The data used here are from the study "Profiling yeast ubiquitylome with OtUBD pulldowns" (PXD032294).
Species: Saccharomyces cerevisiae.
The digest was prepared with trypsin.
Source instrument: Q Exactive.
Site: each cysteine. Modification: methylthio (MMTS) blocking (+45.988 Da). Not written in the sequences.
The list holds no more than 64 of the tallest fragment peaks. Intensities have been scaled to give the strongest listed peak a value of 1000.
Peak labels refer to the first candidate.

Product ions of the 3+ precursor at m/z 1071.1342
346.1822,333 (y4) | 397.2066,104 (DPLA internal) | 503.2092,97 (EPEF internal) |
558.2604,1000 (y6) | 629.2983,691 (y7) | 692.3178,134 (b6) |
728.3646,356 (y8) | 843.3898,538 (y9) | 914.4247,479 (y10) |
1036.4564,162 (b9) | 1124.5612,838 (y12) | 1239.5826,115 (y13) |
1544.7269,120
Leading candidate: YDGKEVTNEPEFEEGTM(ox)DPLADVAPDGGGR - probable
Monoisotopic mass: 3210.3935 Da
Precursor mass error: -4.0 ppm
Matched intensity: 98%
Bond coverage: 10 of 29
Taxon: Saccharomyces cerevisiae
Order not fixed by the main ion series: Y1-V6, T7-E9, P10-M17, P19-L20, P25-D26, G27-R30